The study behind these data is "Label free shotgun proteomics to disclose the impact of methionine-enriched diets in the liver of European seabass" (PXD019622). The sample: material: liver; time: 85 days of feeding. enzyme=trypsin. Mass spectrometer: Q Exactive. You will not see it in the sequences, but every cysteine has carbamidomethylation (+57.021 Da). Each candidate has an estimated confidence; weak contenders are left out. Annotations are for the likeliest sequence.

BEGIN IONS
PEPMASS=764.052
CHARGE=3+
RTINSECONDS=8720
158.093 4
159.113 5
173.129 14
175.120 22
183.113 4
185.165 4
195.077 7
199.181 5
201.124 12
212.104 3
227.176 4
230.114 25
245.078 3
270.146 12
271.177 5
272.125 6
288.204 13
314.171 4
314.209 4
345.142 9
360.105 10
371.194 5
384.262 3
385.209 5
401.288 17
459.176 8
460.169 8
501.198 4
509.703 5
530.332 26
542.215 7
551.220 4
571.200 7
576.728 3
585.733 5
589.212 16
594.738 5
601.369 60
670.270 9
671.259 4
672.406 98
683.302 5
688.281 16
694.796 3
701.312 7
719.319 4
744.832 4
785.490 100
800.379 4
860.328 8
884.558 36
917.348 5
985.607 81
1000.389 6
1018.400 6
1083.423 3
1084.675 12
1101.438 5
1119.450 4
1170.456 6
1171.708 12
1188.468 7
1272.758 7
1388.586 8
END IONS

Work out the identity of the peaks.
y1+: 175.120
y2+: 288.204
y3+: 401.288
y4+: 530.332
y5+: 601.369
y6+: 672.406
y7+: 785.490
y8+: 884.558
y9+: 985.607
y10+: 1084.675
y11+: 1171.708
y12+: 1272.758
b2+: 230.114
b3+: 345.142
b4+: 460.169
b5+: 589.212
b6+: 688.281
b8+: 860.328
b9+: 917.348
b10+: 1018.400
b11+: 1119.450
y1-NH3+: 158.093
y2-NH3+: 271.177
y3-NH3+: 384.262
b2-H2O+: 212.104
b5-H2O+: 571.200
b6-H2O+: 670.270
b6-NH3+: 671.259
b10-H2O+: 1000.389
b11-H2O+: 1101.438
b12-H2O+: 1188.468
b14-H2O+: 1388.586
internal VT-CO: 173.129
internal VT-H2O: 183.113
internal LL-CO: 199.181
internal VT: 201.124
internal LL: 227.176
internal DE: 245.078
internal VGD: 272.125
internal AEL: 314.171
internal TVL: 314.209
internal DDE: 360.105
internal LAAE: 385.209
internal DDEV: 459.176

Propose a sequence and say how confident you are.
1. TQDDEVGDGTTSVTVLAAELLR, 99%